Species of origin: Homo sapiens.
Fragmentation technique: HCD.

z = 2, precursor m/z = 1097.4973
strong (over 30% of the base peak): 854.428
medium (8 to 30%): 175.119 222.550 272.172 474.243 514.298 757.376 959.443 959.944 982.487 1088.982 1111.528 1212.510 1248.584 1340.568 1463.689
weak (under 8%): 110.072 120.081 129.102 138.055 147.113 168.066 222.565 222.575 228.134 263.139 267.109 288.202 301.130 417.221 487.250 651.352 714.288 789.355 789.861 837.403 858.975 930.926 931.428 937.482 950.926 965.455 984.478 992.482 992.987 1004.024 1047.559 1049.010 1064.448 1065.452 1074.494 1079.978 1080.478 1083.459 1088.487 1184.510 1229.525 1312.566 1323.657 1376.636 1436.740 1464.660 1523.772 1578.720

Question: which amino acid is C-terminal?
Arginine, R.

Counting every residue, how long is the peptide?
19 residues.

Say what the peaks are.
175.119 y1, 417.221 y4, 474.243 y5, 757.376 y7, 854.428 y8, 982.487 y9, 1111.528 y10, 1248.584 y11, 1376.636 y12, 1463.689 y13, 930.926 y16^2+, 959.443 y17^2+, 1083.459 b9, 1212.510 b10, 1340.568 b11, 837.403 y8-NH3, 965.455 y9-NH3, 950.926 y17-NH3^2+, 714.288 b6-NH3, 1065.452 b9-H2O, 1184.510 a10, 1312.566 a11, 1088.487 p-H2O^2+, 1088.982 p-NH3^2+, 267.109 int(HE), 301.130 int(WN), 110.072 imm. H, 120.081 imm. F, 959.944 y17^2+ iso1

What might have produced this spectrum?
FEGPWNSQHEQPPWGGGQR - 99%

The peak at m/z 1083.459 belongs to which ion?
Identity of m/z 1083.459: b9 - the first 9 residues (FEGPWNSQH), charge 1+.